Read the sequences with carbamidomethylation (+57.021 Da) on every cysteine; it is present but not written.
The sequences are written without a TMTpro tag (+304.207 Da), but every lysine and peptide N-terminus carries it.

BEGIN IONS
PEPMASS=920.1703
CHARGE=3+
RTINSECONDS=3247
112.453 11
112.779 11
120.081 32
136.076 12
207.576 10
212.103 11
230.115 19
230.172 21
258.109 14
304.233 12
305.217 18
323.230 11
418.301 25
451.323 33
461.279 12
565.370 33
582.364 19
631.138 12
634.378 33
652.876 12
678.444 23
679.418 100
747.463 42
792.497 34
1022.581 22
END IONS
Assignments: 451.323 -> y1; 582.364 -> y2; 679.418 -> y3; 418.301 -> b1; 565.370 -> b2; 792.497 -> b4; 1022.581 -> b6; 212.103 -> int. TQ-H2O; 230.115 -> int. TQ; 258.109 -> int. QE; 120.081 -> imm(F); 305.217 -> tag ion
Proposed sequence: LFLNETQTQEITEDIPMK (90%)
Modifications: only the fixed ones
Intensity explained: 62%
Bond coverage: 7 of 17
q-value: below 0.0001
Source protein: Isoleucine--tRNA ligase, cytoplasmic (Iars1, Q8BU30)
Observed mass: 2757.489 Da
Residues the ladder does not order: L3-N4, E5-T6, Q7-I15

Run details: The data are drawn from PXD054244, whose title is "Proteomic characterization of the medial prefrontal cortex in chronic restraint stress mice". Organism of origin: Mus musculus. Experimental condition: material: medial prefrontal cortex. The protease used was trypsin. MS/MS acquired on Orbitrap Fusion Lumos.